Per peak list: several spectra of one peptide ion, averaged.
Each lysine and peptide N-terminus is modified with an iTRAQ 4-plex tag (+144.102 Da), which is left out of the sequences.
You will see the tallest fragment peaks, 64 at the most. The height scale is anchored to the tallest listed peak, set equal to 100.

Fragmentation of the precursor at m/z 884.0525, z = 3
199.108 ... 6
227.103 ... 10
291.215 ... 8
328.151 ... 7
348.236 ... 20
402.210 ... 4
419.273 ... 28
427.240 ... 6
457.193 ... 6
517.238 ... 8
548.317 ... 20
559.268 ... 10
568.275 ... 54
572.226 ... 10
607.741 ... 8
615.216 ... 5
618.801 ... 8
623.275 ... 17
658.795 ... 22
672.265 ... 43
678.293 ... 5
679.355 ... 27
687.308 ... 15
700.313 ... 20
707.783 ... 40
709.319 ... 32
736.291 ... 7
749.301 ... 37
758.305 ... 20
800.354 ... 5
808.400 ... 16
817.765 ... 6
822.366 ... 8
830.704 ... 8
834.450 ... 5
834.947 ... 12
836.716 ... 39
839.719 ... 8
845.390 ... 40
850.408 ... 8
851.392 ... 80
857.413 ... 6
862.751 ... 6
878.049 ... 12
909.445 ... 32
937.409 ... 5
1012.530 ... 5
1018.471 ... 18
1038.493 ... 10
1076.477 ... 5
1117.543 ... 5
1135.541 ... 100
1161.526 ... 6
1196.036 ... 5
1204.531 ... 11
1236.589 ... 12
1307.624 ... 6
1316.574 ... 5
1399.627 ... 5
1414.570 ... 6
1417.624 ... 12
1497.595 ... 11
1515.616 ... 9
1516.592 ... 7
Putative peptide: S[Phospho]TSDNREEAEATPETEMEAGK, uncertain, 50% or STS[Phospho]DNREEAEATPETEMEAGK, outside chance, 25% or ST[Phospho]SDNREEAEATPETEMEAGK, outside chance, 20%
The site of the modification is ambiguous.
Protein: Rho GTPase-activating protein 30 (Arhgap30, Q640N3)
Protein's organism: Mus musculus
Labelled peaks for the leading candidate:
ion	m/z
y_9	1135.541
parent-H3PO4³⁺	851.392
y_9²⁺	568.275
b_10²⁺	672.265
b_11²⁺	707.783
b_12-H2O²⁺	749.301
b_12-H3PO4²⁺	709.319
y_7	909.445
y_3	419.273
y_5	679.355
b_11-H3PO4²⁺	658.795
y_2	348.236
y_4	548.317
b_12²⁺	758.305
y_17²⁺	1018.471
b_10-H3PO4²⁺	623.275
y_6	808.400
b_12-H3PO4	1417.624
y_10	1236.589
parent-H2O³⁺	878.049
b_12-H2O	1497.595
int(PE)	227.103
y_8	1038.493
y_9-H2O²⁺	559.268
b_8²⁺	572.226
b_12	1515.616
b_14-H3PO4²⁺	822.366
b_4-H3PO4	517.238
y_10²⁺	618.801
y_1	291.215
b_9²⁺	607.741
int(TPE)	328.151
int(PETE)	457.193
b_11	1414.570
int(TP)	199.108
y_11	1307.624
b_11-H3PO4	1316.574
y_9-H2O	1117.543
b_16-H3PO4²⁺	937.409
b_4	615.216
b_3-H3PO4	402.210

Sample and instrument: Organism: Mus musculus. Fragmentation mode: HCD.